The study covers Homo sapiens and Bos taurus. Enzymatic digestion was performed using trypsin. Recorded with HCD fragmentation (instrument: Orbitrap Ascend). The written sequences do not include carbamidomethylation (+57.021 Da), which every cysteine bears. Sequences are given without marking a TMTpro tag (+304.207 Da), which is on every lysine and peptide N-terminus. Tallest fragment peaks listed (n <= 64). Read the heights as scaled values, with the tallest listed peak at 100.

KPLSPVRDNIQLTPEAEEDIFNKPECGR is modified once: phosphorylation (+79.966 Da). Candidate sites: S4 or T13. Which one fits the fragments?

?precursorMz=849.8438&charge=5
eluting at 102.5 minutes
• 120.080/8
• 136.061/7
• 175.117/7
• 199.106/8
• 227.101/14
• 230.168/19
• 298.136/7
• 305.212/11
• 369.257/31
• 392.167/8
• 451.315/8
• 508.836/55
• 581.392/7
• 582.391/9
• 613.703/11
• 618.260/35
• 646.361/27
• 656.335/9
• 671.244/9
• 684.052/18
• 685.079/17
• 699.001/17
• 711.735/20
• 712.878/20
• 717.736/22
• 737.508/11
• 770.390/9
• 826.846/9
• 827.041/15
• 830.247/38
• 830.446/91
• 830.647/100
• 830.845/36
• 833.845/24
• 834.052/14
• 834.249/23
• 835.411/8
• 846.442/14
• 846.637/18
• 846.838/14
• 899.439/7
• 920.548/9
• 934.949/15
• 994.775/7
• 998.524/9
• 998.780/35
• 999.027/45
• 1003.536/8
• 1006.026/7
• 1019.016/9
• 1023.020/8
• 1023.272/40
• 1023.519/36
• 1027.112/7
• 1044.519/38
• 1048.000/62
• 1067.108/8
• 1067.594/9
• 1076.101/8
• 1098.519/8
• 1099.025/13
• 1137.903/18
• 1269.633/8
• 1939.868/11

So it is S4: KPLS[Phospho]PVRDNIQLTPEAEEDIFNKPECGR. b11(3+) at 646.361, b12(3+) at 684.052 and y24(3+) at 1044.519: consistent with S4, not with T13.

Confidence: 99%
Interpreted peaks:
* 120.080 = immonium F
* 175.117 = y1
* 199.106 = internal TP
* 227.101 = internal PE
* 298.136 = internal PEA
* 305.212 = tag ion
* 369.257 = b1(2+)
* 392.167 = y3
* 508.836 = b4-H3PO4(2+)
* 618.260 = y5
* 646.361 = b11(3+)
* 656.335 = y8(2+)
* 671.244 = internal PEAEED
* 684.052 = b12(3+)
* 699.001 = y15(3+)
* 712.878 = y9(2+)
* 717.736 = b13(3+)
* 737.508 = b1
* 770.390 = y10(2+)
* 830.247 = p-H3PO4(5+)
* 830.446 = p-H3PO4(5+)+i
* 830.647 = p-H3PO4(5+)+2i
* 830.845 = p-H3PO4(5+)+3i
* 846.442 = p-NH3(5+)
* 846.637 = p-NH3(5+)+i
* 846.838 = p-NH3(5+)+2i
* 899.439 = y12(2+)
* 934.949 = y13(2+)
* 1027.112 = b13-H3PO4(2+)
* 1044.519 = y24(3+)
* 1048.000 = y15(2+)
* 1067.594 = b13-NH3(2+)
* 1076.101 = b13(2+)
* 1098.519 = y16(2+)
* 1099.025 = y16(2+)+i